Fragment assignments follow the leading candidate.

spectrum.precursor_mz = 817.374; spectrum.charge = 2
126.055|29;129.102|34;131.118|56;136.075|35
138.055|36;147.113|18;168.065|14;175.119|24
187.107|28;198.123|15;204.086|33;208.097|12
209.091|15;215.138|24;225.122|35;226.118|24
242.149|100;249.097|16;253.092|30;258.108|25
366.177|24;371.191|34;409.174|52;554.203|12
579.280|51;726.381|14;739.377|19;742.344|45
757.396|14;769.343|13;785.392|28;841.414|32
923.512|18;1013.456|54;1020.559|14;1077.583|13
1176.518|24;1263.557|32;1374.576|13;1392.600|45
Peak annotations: 147.113 (y1), 409.174 (y3), 579.280 (y5), 742.344 (y6), 841.414 (y7), 1013.456 (y9), 1176.518 (y10), 1263.557 (y11), 1392.600 (y12), 242.149 (b2), 371.191 (b3), 129.102 (y1-H2O), 1374.576 (y12-H2O), 225.122 (b2-NH3), 258.108 (int. QE), 136.075 (immonium Y)
Candidate: IQESYGDVYGIC(cm)TK
Confidence: very high
Modifications: carboxymethylation on C12; Molecular formula: C71H108N16O26S; Matched intensity: 54%; Cleavages seen: 9 of 13; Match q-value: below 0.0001; Precursor neutral mass: 1632.733 Da

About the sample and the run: Species in the dataset: Callithrix jacchus and Mus musculus. Postsynaptic density purified by differential and sucrose gradient centrifugation; reduction, carboxymethylation, desalting, trypsin digestion; nano-LC C18 250 min gradient on Q Exactive HF-X, positive mode, top-10 data-dependent acquisition, label-free quantification. Sample details: health: normal; time: adult; extract: postsynaptic density fraction. Digestion: trypsin. MS2 spectra: HCD, acquired on Q Exactive HF-X.